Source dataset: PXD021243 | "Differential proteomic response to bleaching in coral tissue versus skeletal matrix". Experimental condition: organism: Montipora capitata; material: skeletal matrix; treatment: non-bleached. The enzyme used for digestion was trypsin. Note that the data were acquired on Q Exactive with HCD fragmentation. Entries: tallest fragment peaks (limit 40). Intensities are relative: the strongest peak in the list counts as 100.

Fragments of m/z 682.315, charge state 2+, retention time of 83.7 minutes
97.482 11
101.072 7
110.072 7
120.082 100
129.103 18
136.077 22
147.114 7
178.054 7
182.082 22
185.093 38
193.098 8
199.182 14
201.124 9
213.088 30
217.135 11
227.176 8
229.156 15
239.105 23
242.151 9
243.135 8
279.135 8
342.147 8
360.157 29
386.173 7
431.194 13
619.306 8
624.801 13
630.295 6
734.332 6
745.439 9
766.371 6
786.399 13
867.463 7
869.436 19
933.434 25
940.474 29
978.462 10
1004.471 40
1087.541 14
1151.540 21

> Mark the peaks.
y1 (182.08); y2 (239.11); y3 (386.17); y5 (630.30); y6 (786.40); y7 (933.43); y8 (1004.47); y9 (1151.54); y10++ (624.80); b2 (213.09); b3 (360.16); b4 (431.19); b6 (734.33); b8 (978.46); y7-CH4SO (869.44); y8-CH4SO (940.47); y9-CH4SO (1087.54); b3-H2O (342.15); a2 (185.09); int(PFAM(+15.99)R) (619.31); Imm-F (120.08); Imm-Y (136.08)

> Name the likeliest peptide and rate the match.
DPFAM(+15.99)RPFFGY
Reliability: 99%

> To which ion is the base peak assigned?
The peak at m/z 120.082 belongs to Imm-F, i.e. the immonium ion of phenylalanine.

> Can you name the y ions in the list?
y1, y2, y3, y5, y6, y7, y8, y9 and y10.